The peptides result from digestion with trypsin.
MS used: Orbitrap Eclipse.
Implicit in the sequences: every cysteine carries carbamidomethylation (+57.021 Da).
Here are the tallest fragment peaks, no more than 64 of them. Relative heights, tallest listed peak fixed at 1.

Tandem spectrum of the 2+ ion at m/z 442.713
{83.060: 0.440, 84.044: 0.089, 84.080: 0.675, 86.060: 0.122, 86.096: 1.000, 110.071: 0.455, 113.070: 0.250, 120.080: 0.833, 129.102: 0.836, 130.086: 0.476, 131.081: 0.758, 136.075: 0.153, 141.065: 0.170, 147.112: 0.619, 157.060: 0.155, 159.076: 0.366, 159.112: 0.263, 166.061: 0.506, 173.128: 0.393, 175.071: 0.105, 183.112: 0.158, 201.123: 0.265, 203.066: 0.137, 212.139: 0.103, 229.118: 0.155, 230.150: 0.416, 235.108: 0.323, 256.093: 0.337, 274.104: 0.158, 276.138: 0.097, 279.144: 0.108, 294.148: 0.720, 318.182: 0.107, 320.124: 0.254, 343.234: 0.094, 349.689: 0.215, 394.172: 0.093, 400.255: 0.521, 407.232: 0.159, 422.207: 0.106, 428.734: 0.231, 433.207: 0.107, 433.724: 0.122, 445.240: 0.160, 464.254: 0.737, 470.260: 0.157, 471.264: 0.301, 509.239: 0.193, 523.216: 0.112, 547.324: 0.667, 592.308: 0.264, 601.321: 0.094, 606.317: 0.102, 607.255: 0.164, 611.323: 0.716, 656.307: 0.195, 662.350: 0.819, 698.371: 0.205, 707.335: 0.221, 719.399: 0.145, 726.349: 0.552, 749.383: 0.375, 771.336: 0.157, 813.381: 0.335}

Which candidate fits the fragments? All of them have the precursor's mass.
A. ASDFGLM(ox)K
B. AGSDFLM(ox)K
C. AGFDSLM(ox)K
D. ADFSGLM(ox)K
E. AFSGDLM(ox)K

Selected: A, ASDFGLM(ox)K. Matched b and y fragment ions: 9 for A, 4 for B, 5 for C, 5 for D and 4 for E.

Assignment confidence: confident, 99%
Identified fragments:
- imm(K-17), 84.080
- imm(L/I), 86.096
- imm(F), 120.080
- y_1-18, 129.102
- y_1-17, 130.086
- a_2, 131.081
- b_2-18, 141.065
- y_1, 147.112
- b_2, 159.076
- y_2-64, 230.150
- b_3-18, 256.093
- b_3, 274.104
- y_2-18, 276.138
- y_2, 294.148
- int FGL, 318.182
- int DFG, 320.124
- y_3-64, 343.234
- y_4-64, 400.255
- y_3, 407.232
- int DFGL, 433.207
- y_4, 464.254
- y_5-64, 547.324
- y_5, 611.323
- y_6-64, 662.350
- y_6, 726.349
- y_7-64, 749.383
- y_7, 813.381